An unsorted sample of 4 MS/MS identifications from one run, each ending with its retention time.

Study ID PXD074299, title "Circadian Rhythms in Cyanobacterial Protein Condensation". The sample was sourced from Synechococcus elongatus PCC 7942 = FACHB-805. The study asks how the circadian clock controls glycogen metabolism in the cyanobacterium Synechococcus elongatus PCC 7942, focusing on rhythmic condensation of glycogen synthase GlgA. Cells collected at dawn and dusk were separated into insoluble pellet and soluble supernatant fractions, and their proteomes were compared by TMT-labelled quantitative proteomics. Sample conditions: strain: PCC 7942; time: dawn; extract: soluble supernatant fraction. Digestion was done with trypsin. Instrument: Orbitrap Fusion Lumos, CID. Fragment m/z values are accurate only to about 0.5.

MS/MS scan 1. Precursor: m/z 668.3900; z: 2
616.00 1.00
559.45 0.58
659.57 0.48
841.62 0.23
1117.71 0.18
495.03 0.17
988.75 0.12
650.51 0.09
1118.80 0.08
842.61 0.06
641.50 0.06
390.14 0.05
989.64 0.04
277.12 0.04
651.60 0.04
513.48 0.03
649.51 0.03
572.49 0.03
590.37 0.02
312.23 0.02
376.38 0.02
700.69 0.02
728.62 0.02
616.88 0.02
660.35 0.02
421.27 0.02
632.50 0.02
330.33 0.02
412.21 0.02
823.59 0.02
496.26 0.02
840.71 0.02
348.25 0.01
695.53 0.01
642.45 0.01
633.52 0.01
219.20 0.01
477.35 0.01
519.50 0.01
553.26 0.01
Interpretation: [TMT6plex]-GLIQSLFELS
Assignment confidence: 99%
Peak identities: 219.20: y2; 348.25: y3; 513.48: b3; 590.37: y5-H2O; 641.50: b4; 642.45: b4 isotope; 659.57: p-H2O 2+; 728.62: b5; 841.62: b6; 842.61: b6 isotope; 988.75: b7; 989.64: b7 isotope; 1117.71: b8; 1118.80: b8 isotope
RT (min): 99.9

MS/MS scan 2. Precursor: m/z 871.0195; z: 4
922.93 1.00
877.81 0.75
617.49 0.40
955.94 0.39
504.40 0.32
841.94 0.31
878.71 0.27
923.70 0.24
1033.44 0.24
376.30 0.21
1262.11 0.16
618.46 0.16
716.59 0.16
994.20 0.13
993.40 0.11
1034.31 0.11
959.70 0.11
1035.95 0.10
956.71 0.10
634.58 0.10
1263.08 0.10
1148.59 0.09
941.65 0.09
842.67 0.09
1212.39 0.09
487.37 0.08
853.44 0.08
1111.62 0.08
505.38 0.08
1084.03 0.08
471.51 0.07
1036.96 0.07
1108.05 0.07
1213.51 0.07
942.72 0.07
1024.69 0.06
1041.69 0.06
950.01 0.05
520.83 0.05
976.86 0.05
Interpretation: [TMT6plex]-VSVVDLVVQVEK[TMT6plex]PTITEQVNEVLQK[TMT6plex]
Assignment confidence: 99%
Peak identities: 376.30: y1; 487.37: a3 or y2-NH3; 504.40: y2; 505.38: y2 isotope; 617.49: y3; 618.46: y3 isotope; 634.58: b10 2+; 716.59: y4; 842.67: b6; 877.81: b12 2+; 941.65: b7; 942.72: b7 isotope; 959.70: y6; 976.86: b14 2+; 1033.44: b15 2+; 1041.69: y7-NH3; 1084.03: b16 2+; 1108.05: y15 2+; 1212.39: b18 2+ or y17-H2O 2+
RT (min): 98.5

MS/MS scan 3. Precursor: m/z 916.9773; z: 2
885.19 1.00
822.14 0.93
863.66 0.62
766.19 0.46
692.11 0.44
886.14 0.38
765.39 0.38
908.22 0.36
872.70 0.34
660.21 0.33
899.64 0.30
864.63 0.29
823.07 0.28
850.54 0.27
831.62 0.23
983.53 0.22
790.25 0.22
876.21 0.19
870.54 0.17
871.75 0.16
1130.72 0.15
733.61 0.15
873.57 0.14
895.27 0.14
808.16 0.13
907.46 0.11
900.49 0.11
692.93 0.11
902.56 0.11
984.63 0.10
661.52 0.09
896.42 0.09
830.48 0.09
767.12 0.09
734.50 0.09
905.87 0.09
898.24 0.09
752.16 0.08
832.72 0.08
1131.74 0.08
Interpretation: [TMT6plex]-ELGMPIIM[Oxidation]HDFLTA
Assignment confidence: 98%
Peak identities: 660.21: b4; 692.11: b10 2+; 765.39: b11 2+; 822.14: b12 2+; 850.54: y7; 870.54: b6; 872.70: b13 2+; 908.22: p-H2O 2+; 983.53: b7; 984.63: b7 isotope; 1130.72: b8; 1131.74: b8 isotope
RT (min): 88.4

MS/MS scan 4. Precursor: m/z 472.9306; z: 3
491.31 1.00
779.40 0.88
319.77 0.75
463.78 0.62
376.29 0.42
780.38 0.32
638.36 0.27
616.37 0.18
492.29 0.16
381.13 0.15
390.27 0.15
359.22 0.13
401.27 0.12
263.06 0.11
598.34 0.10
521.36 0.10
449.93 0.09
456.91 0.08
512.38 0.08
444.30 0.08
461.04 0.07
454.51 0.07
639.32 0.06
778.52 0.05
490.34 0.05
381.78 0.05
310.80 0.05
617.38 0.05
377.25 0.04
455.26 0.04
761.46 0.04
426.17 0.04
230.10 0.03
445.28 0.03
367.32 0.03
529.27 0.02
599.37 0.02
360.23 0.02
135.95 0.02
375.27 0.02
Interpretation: [TMT6plex]-ELGSYFDK[TMT6plex]
Assignment confidence: 99%
Peak identities: 135.95: imm Y; 319.77: y3 2+; 359.22: b1; 360.23: b1 isotope; 376.29: y1; 377.25: y1 isotope; 381.13: b5-H2O 2+; 390.27: b5 2+; 401.27: y4 2+; 444.30: a2; 463.78: b6 2+; 491.31: y2; 492.29: y2 isotope; 512.38: b7-H2O 2+; 529.27: b3; 598.34: b4-H2O; 599.37: b4-H2O isotope; 616.37: b4; 617.38: b4 isotope; 638.36: y3; 639.32: y3 isotope; 761.46: b5-H2O; 779.40: b5; 780.38: b5 isotope
RT (min): 73.5